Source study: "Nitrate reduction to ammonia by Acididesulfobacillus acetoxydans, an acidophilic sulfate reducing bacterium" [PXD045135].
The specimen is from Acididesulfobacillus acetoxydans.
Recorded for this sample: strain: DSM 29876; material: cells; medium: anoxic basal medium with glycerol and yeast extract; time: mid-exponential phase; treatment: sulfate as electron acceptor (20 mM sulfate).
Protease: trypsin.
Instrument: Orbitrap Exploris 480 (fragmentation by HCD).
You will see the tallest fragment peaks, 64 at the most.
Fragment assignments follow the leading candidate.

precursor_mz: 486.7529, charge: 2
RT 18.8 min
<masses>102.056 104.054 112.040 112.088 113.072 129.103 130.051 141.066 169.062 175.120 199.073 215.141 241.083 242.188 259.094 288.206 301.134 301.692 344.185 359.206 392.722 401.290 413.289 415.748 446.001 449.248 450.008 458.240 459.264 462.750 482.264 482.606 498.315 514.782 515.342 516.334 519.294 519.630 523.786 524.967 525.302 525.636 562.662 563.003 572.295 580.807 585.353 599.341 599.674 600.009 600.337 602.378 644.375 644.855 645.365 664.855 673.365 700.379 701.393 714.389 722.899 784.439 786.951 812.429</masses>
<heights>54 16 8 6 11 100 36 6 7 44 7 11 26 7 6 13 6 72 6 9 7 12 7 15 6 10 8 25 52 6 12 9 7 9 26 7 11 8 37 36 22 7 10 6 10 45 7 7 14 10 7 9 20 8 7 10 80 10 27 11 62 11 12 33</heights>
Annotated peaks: 102.056 is imm(E), 175.120 is y_1, 701.393 is y_6, 515.342 is y_4, 458.240 is y_8 2+, 644.375 is y_5, 104.054 is imm(M), 288.206 is y_2, 401.290 is y_3, 784.439 is y_7, 498.315 is y_4-NH3, 392.722 is y_7 2+, 112.088 is imm(R-NH3)
Candidates:
#1 GMT[Dehydrated]GENLLR (40%)
#2 another sequence or form (60%)
Neutral mass: 971.491 Da